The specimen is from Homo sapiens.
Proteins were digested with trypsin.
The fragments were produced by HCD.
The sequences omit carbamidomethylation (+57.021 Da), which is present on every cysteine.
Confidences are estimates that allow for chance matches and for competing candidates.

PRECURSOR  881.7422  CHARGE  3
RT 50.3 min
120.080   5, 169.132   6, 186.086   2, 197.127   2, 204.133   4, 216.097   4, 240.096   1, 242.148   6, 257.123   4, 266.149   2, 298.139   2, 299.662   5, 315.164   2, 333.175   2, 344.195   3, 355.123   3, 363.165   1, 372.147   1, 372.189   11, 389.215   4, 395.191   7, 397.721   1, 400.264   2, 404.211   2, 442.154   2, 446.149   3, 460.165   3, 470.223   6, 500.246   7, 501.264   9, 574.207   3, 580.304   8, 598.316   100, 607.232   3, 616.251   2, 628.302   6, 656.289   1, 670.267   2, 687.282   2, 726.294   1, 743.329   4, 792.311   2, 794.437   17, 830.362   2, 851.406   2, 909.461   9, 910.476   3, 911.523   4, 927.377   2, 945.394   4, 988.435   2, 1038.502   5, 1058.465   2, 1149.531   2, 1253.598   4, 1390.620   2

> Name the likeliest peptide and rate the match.
#1 (-17.03)-QFLQQDSDLGQFSQEDPVPPAEGK: 99%

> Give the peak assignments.
204.133 → y(2)
333.175 → y(3)
404.211 → y(4)
501.264 → y(5)
598.316 → y(6)
299.662 → y(6)++
794.437 → y(8)
397.721 → y(8)++
909.461 → y(9)
1038.502 → y(10)
1253.598 → y(12)
372.189 → b(3)
500.246 → b(4)
628.302 → b(5)
743.329 → b(6)
830.362 → b(7)
945.394 → b(8)
1058.465 → b(9)
1390.620 → b(12)
315.164 → y(3)-H2O
580.304 → y(6)-H2O
1149.531 → y(11)-NH3
927.377 → b(8)-H2O
344.195 → a(3)
169.132 → internal PV-CO
186.086 → internal GQ
197.127 → internal PV
216.097 → internal SQ
242.148 → internal LQ
257.123 → internal QQ
266.149 → internal PPA
298.139 → internal PAE
363.165 → internal QFS
372.147 → internal QQD
389.215 → internal FLQ
395.191 → internal PPAE
446.149 → internal QDSD
460.165 → internal SQED
120.080 → immonium F

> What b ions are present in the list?
b3, b4, b5, b6, b7, b8, b9 and b12.